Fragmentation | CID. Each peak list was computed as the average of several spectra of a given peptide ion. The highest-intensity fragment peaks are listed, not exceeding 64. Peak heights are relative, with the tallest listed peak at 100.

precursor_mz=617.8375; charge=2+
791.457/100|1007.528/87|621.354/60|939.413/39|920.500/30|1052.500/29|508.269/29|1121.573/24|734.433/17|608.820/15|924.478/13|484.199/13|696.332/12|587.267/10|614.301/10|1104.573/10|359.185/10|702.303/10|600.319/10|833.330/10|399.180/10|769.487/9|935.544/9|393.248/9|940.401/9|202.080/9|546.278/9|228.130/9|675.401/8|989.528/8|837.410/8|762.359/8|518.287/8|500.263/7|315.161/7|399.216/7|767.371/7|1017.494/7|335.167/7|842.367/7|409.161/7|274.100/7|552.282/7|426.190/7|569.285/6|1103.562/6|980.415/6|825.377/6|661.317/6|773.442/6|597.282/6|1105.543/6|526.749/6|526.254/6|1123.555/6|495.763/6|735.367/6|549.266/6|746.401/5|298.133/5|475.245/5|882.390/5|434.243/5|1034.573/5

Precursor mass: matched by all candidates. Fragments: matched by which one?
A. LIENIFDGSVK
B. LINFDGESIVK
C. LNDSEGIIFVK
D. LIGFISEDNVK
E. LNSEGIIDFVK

Select E (LNSEGIIDFVK). How many b and y ions does each candidate match? 2 for A, 2 for B, 5 for C, 3 for D and 11 for E.

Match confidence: very high, 99%
Peak assignments: 202.080 int NS; 228.130 b2; 274.100 int SEG; 298.133 b3-17; 315.161 b3; 393.248 y3; 399.216 int GIID; 426.190 b4-18; 475.245 int IDFV; 484.199 b5-17; 495.763 y9-17^2; 508.269 y4; 552.282 y10-18^2; 597.282 b6-17; 608.820 prec-18^2; 614.301 b6; 621.354 y5; 734.433 y6; 773.442 y7-18; 791.457 y7; 825.377 b8-17; 920.500 y8; 989.528 y9-18; 1007.528 y9; 1103.562 y10-18; 1121.573 y10